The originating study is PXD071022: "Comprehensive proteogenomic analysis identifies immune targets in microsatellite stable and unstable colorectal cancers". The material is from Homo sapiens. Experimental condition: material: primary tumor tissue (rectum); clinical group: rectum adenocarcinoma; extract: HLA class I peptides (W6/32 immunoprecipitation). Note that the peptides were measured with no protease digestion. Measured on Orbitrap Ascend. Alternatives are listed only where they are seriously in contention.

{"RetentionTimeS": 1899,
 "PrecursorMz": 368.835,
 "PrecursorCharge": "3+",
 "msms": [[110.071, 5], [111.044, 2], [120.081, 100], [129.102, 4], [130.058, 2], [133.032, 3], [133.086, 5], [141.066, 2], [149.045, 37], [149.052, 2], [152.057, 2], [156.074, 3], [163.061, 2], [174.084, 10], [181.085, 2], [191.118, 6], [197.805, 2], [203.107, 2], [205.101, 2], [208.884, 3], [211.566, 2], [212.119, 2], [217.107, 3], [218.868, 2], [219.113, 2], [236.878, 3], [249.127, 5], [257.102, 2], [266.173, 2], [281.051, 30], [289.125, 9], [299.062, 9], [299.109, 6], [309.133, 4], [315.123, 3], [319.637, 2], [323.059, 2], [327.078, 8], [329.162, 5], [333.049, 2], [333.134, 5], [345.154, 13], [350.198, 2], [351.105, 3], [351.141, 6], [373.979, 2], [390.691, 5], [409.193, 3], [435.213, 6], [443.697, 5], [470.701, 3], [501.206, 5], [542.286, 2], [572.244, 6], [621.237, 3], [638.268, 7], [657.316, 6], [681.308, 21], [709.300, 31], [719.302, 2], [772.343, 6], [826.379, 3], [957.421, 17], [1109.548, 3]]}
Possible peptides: {"FANDDRHVM": "high, 99%"}
Mods: none | Share of listed intensity explained: 37% | Bond coverage: 7 of 8 | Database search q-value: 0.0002 | Source protein: Spermatid perinuclear RNA-binding protein (STRBP, Q96SI9) | Precursor neutral mass: 1103.483 Da
Annotation: {"249.127": "y(2)+", "542.286": "y(4)+", "657.316": "y(5)+", "329.162": "y(5)++", "772.343": "y(6)+", "443.697": "y(7)++", "957.421": "y(8)+", "219.113": "b(2)+", "719.302": "b(6)+", "470.701": "y(8)-NH3++", "191.118": "a(2)+", "409.193": "int DRH", "501.206": "int NDDR", "110.071": "imm. H", "120.081": "imm. F"}